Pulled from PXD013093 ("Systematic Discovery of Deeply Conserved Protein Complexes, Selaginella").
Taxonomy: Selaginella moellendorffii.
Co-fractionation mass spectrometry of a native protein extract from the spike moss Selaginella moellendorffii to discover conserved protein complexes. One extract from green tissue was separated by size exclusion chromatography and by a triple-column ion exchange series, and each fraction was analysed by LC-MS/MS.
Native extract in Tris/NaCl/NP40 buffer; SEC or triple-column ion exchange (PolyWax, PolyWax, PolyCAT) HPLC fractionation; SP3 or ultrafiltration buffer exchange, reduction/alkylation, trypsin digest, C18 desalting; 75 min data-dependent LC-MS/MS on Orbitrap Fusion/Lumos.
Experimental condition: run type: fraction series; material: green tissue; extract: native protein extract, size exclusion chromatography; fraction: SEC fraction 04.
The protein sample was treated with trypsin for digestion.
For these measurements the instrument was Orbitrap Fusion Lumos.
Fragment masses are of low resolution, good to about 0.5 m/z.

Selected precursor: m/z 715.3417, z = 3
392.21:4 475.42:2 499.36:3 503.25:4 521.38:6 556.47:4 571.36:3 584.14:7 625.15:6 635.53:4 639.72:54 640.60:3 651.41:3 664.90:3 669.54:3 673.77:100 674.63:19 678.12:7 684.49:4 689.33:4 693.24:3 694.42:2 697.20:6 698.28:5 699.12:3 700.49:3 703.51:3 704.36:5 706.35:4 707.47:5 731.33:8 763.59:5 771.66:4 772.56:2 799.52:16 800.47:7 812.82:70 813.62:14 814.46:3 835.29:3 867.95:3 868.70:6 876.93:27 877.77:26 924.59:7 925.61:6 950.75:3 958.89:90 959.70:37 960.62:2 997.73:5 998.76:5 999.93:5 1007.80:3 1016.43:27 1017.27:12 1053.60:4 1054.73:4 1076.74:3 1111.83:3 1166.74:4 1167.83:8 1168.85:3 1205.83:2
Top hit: LDYEYDPHNPEHIQFVK
Chance of being right: 0.99
Formula: C99H138N24O30
Calculated monoisotopic mass: 2143.0011 Da
Intensity explained: 56%
Bonds covered: 9 of 16
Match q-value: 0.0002
Protein: Uncharacterized protein (SELMODRAFT_131954, D8T4T5)
Location: 86-102
Organism: Selaginella moellendorffii
Residues the ladder does not order: E4-Y5, P10-E11, H12-K17
Peaks accounted for:
y11 2+: 673.77
y15 2+: 958.89
y13 2+ or b13 2+: 812.82
y15 3+: 639.72
y16 2+: 1016.43
b6: 799.52
b6 M+1: 800.47
y10 2+: 625.15
y8: 997.73
y9 2+: 556.47
b5: 684.49
b3: 392.21
y6: 771.66
y8 2+: 499.36
y9: 1111.83
y6 M+1: 772.56